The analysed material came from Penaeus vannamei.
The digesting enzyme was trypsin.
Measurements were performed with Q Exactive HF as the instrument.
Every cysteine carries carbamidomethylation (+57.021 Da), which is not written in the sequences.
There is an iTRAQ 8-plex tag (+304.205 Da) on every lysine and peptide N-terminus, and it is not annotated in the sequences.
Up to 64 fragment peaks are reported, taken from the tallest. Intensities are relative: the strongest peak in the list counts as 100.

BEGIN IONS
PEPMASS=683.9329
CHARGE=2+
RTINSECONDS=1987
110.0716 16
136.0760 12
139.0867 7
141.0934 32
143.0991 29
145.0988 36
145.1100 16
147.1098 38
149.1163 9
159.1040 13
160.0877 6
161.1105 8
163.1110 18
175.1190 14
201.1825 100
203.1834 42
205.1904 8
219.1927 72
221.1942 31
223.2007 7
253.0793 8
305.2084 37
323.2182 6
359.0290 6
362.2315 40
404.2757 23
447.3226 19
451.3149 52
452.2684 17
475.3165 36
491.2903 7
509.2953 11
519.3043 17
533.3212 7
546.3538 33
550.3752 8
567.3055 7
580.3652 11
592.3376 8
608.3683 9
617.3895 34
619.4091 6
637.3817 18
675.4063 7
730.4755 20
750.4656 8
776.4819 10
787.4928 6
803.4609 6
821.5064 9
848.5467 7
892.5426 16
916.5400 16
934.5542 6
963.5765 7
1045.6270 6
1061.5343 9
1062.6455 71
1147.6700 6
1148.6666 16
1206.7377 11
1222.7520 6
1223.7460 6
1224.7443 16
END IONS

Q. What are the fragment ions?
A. 451.3149 [y1 +K], 580.3652 [y2 +E], 637.3817 [y3 +G], 750.4656 [y4 +L], 821.5064 [y5 +A], 892.5426 [y6 +A], 362.2315 [b1 +G], 475.3165 [b2 +I], 546.3538 [b3 +A], 617.3895 [b4 +A], 730.4755 [b5 +L], 787.4928 [b6 +G], 916.5400 [b7 +E], 447.3226 [a2], 675.4063 [parent-NH3++]

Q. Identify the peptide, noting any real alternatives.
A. GIAALGEK (confidence 0.99)